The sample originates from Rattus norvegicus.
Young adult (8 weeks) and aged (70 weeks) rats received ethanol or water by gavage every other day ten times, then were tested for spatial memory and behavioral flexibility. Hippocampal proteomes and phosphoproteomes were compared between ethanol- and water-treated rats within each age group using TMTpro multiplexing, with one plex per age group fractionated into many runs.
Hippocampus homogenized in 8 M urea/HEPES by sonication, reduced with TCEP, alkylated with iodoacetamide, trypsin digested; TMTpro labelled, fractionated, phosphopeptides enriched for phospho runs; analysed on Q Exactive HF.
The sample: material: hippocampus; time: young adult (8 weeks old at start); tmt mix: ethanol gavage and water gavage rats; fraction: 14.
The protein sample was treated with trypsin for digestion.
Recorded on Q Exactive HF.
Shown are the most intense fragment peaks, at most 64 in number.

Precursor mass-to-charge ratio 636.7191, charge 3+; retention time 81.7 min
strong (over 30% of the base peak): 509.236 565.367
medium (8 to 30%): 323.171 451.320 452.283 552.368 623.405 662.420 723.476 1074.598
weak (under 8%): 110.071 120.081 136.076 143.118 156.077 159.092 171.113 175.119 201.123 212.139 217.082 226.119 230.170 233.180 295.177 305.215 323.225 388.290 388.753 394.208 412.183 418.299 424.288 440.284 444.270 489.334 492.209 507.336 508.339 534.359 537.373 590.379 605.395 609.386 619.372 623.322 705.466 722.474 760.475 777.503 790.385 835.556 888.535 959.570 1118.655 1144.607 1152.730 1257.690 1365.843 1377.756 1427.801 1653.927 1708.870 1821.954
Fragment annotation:
* 451.320 = y1 +K(tmtpro)
* 552.368 = y2 +T
* 623.405 = y3 +A
* 722.474 = y4 +V
* 835.556 = y5 +I
* 452.283 = b1 +(tmtpro)-F
* 565.367 = b2 +L
* 662.420 = b3 +P
* 534.359 = y2-H2O
* 605.395 = y3-H2O
* 424.288 = a1
* 537.373 = a2
* 143.118 = int(VA-CO)
* 171.113 = int(VA)
* 226.119 = int(PQ)
* 323.171 = int(PPQ)
* 394.208 = int(PPQA)
* 412.183 = int(PQAD)
* 509.236 = int(PPQAD)
* 120.081 = Imm-F
* 305.215 = whole tag
Assignment: (tmtpro)-FLPPQADIVATK(tmtpro)
Posterior probability: 99%
Theoretical neutral mass: 1907.1377 Da | Precursor mass error: -1.2 ppm | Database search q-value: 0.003 | Species: Rattus norvegicus | Measured neutral mass: 1907.135 Da | Order taken from the database: P4-D7